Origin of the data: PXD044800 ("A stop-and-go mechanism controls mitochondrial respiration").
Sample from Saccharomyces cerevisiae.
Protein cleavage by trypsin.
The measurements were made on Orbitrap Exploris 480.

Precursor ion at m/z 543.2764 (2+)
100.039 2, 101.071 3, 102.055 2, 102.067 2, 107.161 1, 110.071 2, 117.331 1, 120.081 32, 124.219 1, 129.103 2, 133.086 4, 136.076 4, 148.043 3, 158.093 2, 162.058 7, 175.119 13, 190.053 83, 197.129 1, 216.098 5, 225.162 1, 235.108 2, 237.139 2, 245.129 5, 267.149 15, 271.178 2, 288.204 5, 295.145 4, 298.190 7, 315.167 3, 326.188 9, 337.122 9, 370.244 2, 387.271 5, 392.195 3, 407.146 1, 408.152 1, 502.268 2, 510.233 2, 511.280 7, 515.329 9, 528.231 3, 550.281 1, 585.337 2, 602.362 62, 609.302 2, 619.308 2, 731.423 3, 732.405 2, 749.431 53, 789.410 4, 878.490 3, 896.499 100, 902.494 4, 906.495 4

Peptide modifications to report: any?
Reportable modification: yes; acetylation on the N-terminus and oxidation on M1.

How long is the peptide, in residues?
It contains 8 residues.

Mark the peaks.
y1+	175.119
y2+	288.204
y3+	387.271
y4+	515.329
y5+	602.362
y6+	749.431
y7+	896.499
b1+	190.053
b2+	337.122
y1-NH3+	158.093
y2-NH3+	271.178
y3-NH3+	370.244
y5-NH3+	585.337
y6-H2O+	731.423
y6-NH3+	732.405
y7-H2O+	878.490
a1+	162.058
prec-CH4SO++	511.280
int SQ	216.098
int FS	235.108
int FF-CO	267.149
int FF	295.145
int SQV	315.167
int FFSQ	510.233
Imm-Q	101.071
Imm-F	120.081

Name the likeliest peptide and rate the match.
[+42.0106]-M[+15.9949]FFSQVLR (very strong, 99%)

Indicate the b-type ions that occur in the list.
b1 and b2.

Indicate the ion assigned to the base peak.
The peak at m/z 896.499 comes from y7+, that is, the last 7 residues (FFSQVLR), charge 1+.